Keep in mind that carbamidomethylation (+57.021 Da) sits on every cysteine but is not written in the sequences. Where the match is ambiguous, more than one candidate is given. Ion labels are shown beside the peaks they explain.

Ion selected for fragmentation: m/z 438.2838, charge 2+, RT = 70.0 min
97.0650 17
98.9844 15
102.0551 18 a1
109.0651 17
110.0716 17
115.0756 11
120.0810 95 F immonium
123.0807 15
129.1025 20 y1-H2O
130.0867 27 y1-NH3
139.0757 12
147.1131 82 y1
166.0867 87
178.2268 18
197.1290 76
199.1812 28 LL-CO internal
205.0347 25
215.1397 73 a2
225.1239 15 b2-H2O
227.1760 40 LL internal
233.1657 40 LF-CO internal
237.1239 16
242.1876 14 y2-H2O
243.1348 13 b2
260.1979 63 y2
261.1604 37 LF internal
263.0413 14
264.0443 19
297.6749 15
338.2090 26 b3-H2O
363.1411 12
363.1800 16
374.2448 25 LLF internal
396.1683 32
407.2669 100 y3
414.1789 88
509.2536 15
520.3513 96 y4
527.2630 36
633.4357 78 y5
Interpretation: ELLLFIK (98%)
Modified residues: none
Chemical formula: C44H74N8O10
Theoretical neutral mass: 874.5528 Da
Mass error: +0.3 ppm
Bonds covered: 5 of 6
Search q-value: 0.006
Protein match: Alpha/beta hydrolase (PBANKA_1322000, A0A509APL2)
Precursor neutral mass: 874.553 Da
Residues the ladder does not order: E1-L2

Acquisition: Origin (species): Plasmodium berghei ANKA. Sample conditions: strain: ANKA. Proteins were subjected to digestion with trypsin. The spectra were recorded on Orbitrap Fusion Lumos.